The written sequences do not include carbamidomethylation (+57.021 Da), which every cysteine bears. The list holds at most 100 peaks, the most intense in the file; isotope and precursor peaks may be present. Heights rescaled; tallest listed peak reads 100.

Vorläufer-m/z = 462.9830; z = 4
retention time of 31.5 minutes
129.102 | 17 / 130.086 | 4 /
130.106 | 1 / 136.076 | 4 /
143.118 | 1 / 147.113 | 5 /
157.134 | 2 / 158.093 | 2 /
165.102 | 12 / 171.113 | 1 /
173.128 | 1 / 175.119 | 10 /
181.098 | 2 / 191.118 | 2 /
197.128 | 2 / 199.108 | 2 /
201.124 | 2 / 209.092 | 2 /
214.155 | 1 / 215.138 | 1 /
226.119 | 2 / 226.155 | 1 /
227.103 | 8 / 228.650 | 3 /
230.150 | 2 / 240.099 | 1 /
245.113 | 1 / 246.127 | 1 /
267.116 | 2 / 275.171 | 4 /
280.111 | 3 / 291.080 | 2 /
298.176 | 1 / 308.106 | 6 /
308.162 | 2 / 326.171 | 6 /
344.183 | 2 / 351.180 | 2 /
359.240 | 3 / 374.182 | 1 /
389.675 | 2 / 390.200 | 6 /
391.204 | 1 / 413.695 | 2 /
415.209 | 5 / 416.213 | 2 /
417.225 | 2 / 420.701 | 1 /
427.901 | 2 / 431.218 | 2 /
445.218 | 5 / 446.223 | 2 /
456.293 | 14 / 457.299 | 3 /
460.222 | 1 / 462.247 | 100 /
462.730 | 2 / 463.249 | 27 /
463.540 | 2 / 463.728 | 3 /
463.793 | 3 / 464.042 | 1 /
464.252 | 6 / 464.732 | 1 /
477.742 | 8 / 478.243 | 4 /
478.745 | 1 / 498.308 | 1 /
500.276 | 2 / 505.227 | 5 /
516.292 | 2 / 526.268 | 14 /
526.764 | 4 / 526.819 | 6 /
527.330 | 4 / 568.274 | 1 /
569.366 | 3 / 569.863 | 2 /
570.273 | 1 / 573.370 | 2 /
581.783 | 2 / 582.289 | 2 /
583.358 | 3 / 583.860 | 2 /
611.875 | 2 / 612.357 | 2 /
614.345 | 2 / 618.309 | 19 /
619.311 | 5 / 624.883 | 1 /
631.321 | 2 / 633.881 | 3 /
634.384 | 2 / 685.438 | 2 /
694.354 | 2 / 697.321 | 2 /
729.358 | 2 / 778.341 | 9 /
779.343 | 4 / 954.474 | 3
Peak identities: 129.102 [y1-H2O]; 130.086 [y1-NH3]; 130.106 [y1-H2O isotope]; 147.113 [y1]; 227.103 [b2-H2O]; 245.113 [b2]; 298.176 [internal-TVP]; 326.171 [b3-H2O]; 344.183 [b3]; 351.180 [y9+++]; 420.701 [y7-NH3++]; 477.742 [y8++]; 478.243 [y8++ isotope]; 478.745 [y8++ 2nd isotope]; 526.268 [y9++]; 568.274 [b15+++]; 570.273 [b5]; 581.783 [y10-H2O++]; 582.289 [y10-H2O++ isotope]; 631.321 [y11-H2O++]; 729.358 [y6]; 954.474 [y8]
Best match: [Acetyl]-TTVPEVEPPQDSHSRK [fairly confident]
Modified residues: acetylation on the N-terminus
Formula: C78H125N23O29
Calculated monoisotopic mass: 1847.9014 Da
Bonds covered: 7 of 15
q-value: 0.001
Source protein: Peripherin (PRPH, P41219)
Precursor neutral mass: 1847.903 Da
Residues whose order the peaks leave open: T1-T2, P4-E5, V6-E7, P9-Q10, D11-R15

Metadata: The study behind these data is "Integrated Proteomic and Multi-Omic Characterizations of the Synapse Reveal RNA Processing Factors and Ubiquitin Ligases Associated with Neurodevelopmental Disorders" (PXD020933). Species in the dataset: Homo sapiens and Mus musculus. Sample details: strain: hiPSC-derived induced neurons; material: induced neurons; time: 3 weeks; extract: postsynaptic density fraction. Digestion of the proteins employed trypsin. MS2 spectra: HCD, acquired on Q Exactive.